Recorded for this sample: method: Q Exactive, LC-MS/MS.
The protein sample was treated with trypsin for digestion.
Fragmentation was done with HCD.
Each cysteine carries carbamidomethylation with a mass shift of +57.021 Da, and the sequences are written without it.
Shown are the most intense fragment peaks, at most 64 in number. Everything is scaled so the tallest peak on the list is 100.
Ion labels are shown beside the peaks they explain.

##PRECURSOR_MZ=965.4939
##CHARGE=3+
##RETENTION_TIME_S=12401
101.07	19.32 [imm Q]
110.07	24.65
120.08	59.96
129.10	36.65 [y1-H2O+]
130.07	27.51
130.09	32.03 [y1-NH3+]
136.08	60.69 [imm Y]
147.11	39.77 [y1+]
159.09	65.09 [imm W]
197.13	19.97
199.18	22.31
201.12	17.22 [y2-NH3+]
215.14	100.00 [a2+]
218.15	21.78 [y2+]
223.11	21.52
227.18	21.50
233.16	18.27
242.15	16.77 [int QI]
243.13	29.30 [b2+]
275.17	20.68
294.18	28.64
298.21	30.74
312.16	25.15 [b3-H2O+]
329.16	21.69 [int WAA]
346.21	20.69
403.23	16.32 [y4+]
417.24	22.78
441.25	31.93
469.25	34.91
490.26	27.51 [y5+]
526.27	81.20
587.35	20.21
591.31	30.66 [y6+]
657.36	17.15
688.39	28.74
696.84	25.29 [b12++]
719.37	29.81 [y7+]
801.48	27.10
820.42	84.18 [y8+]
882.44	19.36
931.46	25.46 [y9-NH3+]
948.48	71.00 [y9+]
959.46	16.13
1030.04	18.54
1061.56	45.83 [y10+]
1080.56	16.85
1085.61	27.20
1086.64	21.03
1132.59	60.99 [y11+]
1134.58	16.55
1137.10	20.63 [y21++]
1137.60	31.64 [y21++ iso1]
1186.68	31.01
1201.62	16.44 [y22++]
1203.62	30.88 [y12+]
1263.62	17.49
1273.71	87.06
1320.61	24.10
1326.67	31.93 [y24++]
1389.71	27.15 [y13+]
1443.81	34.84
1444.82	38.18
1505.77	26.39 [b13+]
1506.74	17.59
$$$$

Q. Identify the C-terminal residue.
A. K, lysine.

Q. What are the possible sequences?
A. EISYENTQISRAIWAALQTQTSNAAK - 99%